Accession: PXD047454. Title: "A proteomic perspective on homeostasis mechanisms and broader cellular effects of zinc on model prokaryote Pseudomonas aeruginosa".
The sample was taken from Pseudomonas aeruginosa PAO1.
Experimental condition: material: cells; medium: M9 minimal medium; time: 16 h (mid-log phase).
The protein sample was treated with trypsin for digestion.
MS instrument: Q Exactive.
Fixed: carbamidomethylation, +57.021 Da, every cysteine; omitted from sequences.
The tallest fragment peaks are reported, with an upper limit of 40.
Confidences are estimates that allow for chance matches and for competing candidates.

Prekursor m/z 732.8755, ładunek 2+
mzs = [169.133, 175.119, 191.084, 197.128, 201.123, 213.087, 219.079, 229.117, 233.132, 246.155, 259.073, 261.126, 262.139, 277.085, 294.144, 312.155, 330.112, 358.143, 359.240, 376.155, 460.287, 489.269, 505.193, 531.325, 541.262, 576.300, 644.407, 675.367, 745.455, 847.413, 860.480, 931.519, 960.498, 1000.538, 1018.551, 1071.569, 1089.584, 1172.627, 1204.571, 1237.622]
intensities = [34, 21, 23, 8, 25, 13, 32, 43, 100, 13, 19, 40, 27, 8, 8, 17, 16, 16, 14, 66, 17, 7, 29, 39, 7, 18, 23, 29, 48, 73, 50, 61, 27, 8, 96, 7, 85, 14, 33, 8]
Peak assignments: 1018.551 [y10], 1089.584 [y11], 376.155 [b3], 931.519 [y9], 860.480 [y8], 745.455 [y7], 229.117 [b2], 531.325 [y5], 219.079 [M(+15.99)A internal], 201.123 [a2], 191.084 [M(+15.99)A-CO internal], 644.407 [y6], 175.119 [y1], 259.073 [EM(+15.99)-H2O internal], 460.287 [y4], 312.155 [b3-CH4SO], 358.143 [b3-H2O], 359.240 [y3], 1172.627 [y12-CH4SO], 246.155 [y2], 277.085 [EM(+15.99) internal], 1000.538 [y10-H2O], 541.262 [b6-CH4SO], 1071.569 [y11-H2O]
Possible sequences:
1) VEM(+15.99)ASADTLATLAR (good, 90%)
PTMs: oxidation on M3
Formula: C60H105N17O23S
Error: +5.1 ppm
Protein's organism: Pseudomonas aeruginosa
Neutral mass: 1463.736 Da
Order taken from the database: V1-E2
Probably mixed in: M(+15.99)LDEIGDVSNIDK/2 at m/z 732.85, with 261.126 [b2], 262.139 [y2], 489.269 [y4], 505.193 [b4], 576.300 [y5], 675.367 [y6], 847.413 [y8], 960.498 [y9], 1204.571 [y11]